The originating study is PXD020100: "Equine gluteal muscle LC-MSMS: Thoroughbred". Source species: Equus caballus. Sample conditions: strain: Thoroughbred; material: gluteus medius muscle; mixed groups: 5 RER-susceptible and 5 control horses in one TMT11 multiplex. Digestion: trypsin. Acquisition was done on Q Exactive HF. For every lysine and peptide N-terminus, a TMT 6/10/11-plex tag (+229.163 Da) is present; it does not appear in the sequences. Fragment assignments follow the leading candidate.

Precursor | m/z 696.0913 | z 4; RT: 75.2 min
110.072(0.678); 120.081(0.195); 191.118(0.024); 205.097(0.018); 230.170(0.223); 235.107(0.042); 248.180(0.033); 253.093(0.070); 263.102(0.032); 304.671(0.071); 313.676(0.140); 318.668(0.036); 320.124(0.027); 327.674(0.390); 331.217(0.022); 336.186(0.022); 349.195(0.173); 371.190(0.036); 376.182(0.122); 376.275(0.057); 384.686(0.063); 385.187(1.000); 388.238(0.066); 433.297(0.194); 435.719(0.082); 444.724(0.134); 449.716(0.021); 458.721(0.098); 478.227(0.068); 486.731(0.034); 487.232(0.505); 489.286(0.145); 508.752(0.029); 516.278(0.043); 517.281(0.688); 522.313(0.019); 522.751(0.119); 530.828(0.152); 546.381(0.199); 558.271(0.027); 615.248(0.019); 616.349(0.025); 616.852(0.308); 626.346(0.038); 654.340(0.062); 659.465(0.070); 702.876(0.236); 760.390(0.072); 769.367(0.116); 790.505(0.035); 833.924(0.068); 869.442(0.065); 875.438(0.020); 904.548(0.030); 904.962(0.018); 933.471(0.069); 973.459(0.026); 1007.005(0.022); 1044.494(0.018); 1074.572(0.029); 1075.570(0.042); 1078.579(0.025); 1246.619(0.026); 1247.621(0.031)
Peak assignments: 376.275: y1, 433.297: y2, 546.381: y3, 659.465: y4, 790.505: y5, 904.548: y6, 530.828: y7++, 616.852: y9++, 702.876: y11++, 760.390: y12++, 833.924: y13++, 869.442: y14++, 904.962: y15++, 933.471: y16++, 1007.005: y17++, 331.217: b1, 388.238: b2, 517.281: b3, 654.340: b4, 327.674: b4++, 769.367: b5, 385.187: b5++, 458.721: b6++, 973.459: b7, 487.232: b7++, 1044.494: b8, 522.751: b8++, 558.271: b9++, 522.313: y7-NH3++, 318.668: b4-H2O++, 376.182: b5-H2O++, 449.716: b6-H2O++, 478.227: b7-H2O++, 489.286: a3, 626.346: a4, 205.097: int(FG), 235.107: int(DF-CO), 253.093: int(HD), 263.102: int(DF), 320.124: int(DFG), 110.072: imm(H), 120.081: imm(F), 230.170: cleaved tag
Match: TGEHDFGAAFDGDGDRNMILGK
Estimated confidence: 0.99
Modified residues: only the fixed ones
Elemental formula: C114[13C]8H187N31[15N]2O39S
Calculated monoisotopic mass: 2780.3594 Da
Mass error: -8.4 ppm
Share of listed intensity explained: 85%
Bond coverage: 19 of 21
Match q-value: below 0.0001
Protein: Phosphoglucomutase-1 (PGM1, F6X8Q2)
Residues: 278-299
Taxon: Equus caballus
Order not fixed by the main ion series: G12-D13, G14-D15